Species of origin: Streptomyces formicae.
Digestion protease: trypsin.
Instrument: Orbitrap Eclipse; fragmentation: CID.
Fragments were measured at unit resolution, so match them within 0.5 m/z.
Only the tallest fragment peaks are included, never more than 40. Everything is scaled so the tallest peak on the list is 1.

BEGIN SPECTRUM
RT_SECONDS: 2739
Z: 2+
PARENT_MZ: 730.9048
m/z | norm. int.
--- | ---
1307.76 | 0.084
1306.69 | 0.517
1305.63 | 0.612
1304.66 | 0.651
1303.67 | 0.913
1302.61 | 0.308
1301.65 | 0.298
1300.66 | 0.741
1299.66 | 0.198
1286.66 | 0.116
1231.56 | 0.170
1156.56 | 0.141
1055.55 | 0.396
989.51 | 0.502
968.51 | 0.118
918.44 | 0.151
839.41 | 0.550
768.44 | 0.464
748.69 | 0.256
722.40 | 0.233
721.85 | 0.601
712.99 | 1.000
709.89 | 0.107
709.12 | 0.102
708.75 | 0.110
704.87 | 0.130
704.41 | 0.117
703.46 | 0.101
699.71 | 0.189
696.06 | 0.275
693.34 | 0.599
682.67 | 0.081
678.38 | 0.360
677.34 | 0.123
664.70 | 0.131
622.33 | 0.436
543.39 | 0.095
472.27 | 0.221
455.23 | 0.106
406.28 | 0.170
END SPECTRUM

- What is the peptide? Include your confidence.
  [+304.2071]-TSEAPQAPLSR
Confidence in the match: high, 99%

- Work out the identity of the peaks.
  m/z 406.28: b1
m/z 455.23: y4-NH3
m/z 472.27: y4
m/z 543.39: y5
m/z 622.33: b3
m/z 693.34: b4
m/z 721.85: precursor-H2O++
m/z 768.44: y7
m/z 839.41: y8
m/z 918.44: b6
m/z 968.51: y9
m/z 989.51: b7
m/z 1055.55: y10
m/z 1286.66: b10

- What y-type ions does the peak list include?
  y4, y5, y7, y8, y9 and y10.

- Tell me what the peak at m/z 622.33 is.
  m/z 622.33 is identified as b3, representing the first 3 residues (TSE), charge 1+.

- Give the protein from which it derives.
  Sortase family protein (KY5_4096, A0A291QCB1), residues 206 to 216.

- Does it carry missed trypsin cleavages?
  Missed cleavages: none.